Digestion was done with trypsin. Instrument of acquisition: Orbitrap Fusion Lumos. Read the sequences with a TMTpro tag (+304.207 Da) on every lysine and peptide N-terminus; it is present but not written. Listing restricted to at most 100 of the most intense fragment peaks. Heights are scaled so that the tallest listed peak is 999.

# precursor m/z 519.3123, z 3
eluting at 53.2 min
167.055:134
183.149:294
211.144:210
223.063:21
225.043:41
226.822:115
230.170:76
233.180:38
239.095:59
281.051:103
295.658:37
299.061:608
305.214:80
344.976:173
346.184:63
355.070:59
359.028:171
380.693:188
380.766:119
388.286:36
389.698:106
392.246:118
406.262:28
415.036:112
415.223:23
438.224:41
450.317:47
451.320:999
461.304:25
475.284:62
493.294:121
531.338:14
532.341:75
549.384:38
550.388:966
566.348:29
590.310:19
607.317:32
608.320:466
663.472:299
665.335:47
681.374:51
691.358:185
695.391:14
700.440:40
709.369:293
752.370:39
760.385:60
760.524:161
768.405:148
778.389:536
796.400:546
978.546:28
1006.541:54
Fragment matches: y1 451.320 | y2 550.388 | y3 663.472 | y4 760.524 | y4++ 380.766 | b1 392.246 | b2 493.294 | b3 608.320 | b4 709.369 | b5 796.400 | b7 1006.541 | b2-H2O 475.284 | b3-H2O 590.310 | b4-H2O 691.358 | b5-H2O 778.389 | a4 681.374 | a5 768.405 | a7 978.546 | internal-PL-CO 183.149 | internal-PL 211.144 | cleaved tag 305.214
Suggested sequence: STDTSPLVK, secure
Mass error: +2.3 ppm
Intensity explained: 68%
Bond coverage: 8 of 8
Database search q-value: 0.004
Protein match: Chaperone protein DnaJ (dnaJ, Q6MGQ2)
Species: Bdellovibrio bacteriovorus